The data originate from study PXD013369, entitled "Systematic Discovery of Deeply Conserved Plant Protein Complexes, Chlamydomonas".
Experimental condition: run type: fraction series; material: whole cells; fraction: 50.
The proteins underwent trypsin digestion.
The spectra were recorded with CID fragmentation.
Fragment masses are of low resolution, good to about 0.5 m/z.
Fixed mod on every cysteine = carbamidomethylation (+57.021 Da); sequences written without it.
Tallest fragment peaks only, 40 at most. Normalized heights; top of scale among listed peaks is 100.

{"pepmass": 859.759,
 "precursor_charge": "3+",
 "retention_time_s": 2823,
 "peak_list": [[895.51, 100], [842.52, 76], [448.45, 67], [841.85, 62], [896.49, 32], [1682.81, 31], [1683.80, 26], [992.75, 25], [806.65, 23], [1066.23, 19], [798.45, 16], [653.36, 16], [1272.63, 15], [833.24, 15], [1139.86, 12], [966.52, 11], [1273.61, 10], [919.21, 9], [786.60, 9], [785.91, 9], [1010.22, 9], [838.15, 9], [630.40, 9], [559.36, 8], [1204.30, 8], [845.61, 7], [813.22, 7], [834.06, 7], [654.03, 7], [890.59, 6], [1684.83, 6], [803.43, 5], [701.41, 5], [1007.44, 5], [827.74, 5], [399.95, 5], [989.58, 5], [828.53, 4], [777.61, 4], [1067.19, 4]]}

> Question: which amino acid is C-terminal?
R = arginine.

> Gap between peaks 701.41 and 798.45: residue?
They sit 97.04 apart, and that matches proline (P) (residue mass 97.05).

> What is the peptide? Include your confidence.
AVEFFFEHPPAPNQAPPAAGGGAAAR
Est. probability: 99%
Runners-up: none close

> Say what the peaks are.
399.95 is y10²⁺, 448.45 is y11²⁺, 559.36 is y7, 630.40 is y8, 653.36 is y15²⁺, 701.41 is y9, 785.91 is y18²⁺, 798.45 is y10, 803.43 is y24³⁺, 806.65 is b14²⁺, 833.24 is b15-H2O²⁺ or b15-NH3²⁺, 841.85 is b15²⁺, 845.61 is y19-H2O²⁺, 890.59 is b16²⁺, 895.51 is y11, 896.49 is y11 M+1, 919.21 is y20²⁺, 966.52 is y12, 989.58 is b8-H2O, 992.75 is y21²⁺, 1007.44 is b8, 1010.22 is b19²⁺, 1066.23 is y22²⁺, 1139.86 is y23²⁺, 1204.30 is y24²⁺, 1272.63 is b11, 1273.61 is b11 M+1, 1682.81 is b15, 1683.80 is b15 M+1

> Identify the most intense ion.
It is y11 at m/z 895.51: the last 11 residues (PPAAGGGAAAR), charge 1+.

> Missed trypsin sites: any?
No.